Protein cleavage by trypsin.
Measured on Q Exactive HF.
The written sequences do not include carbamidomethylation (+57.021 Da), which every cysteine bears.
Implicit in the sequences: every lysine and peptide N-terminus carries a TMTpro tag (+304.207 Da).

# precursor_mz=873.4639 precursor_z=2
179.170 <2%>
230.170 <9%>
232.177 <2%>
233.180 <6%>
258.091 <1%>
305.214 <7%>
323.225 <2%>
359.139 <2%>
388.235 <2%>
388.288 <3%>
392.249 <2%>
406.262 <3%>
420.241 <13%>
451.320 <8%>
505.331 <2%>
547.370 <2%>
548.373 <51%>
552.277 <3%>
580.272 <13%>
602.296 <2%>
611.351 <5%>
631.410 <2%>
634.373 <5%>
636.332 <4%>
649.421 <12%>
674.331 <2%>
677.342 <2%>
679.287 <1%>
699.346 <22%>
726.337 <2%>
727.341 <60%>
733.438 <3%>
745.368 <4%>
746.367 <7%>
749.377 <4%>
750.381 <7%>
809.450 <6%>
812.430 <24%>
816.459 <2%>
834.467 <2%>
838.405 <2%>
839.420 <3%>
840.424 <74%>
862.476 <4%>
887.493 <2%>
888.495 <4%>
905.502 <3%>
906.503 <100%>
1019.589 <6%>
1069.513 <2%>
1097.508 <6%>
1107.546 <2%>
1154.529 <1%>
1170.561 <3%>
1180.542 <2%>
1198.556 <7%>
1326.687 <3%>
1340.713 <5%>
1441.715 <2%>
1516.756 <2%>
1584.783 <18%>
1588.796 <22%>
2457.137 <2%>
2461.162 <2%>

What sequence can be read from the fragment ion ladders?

With a charge of 2+, the precursor at m/z 873.4639 amounts to 1744.913 Da as a neutral molecule.

y ladder as read from the C-terminus, with water plus a proton (19.018) as the base:
y1 451.320: +432.302 = K(+304.21)
y2 548.373: +97.053 = P
y3 649.421: +101.048 = T
y4 809.450: +160.029 = C(+57.02)
y5 906.503: +97.053 = P
y6 1019.589: +113.086 = L/I
y8 1326.687: +307.098 = a gap (could be C(+57.02) + F, in either order)
Difference between MH+ and the last y ion: 419.23 = D with the terminal +304.21

Beginning at a proton (1.007), read the b ions from the N-terminus:
b1 420.241: +419.234 = D with the terminal +304.21
b2 580.272: +160.031 = C(+57.02)
b3 727.341: +147.069 = F
b4 840.424: +113.083 = L/I
b6 1097.508: +257.084 = a gap (could be C(+57.02) + P, or E + Q, in either order)
b7 1198.556: +101.048 = T
MH+ minus water minus the last b ion: 529.35 = a gap (could be K(+304.21) + P, in either order)

The peptide assignment is DCFIPCTPK, for which the calculated mass is 1744.914 Da. The mass differences alone cannot distinguish L from I.

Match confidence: secure
Interpreted peaks: 258.091 -> internal PC, 305.214 -> tag ion, 359.139 -> internal PCT, 392.249 -> a1, 420.241 -> b1, 451.320 -> y1, 548.373 -> y2, 552.277 -> a2, 580.272 -> b2, 631.410 -> y3-H2O, 649.421 -> y3, 699.346 -> a3, 727.341 -> b3, 809.450 -> y4, 812.430 -> a4, 840.424 -> b4, 888.495 -> y5-H2O, 906.503 -> y5, 1019.589 -> y6, 1069.513 -> a6, 1097.508 -> b6, 1170.561 -> a7, 1180.542 -> b7-H2O, 1198.556 -> b7, 1326.687 -> y8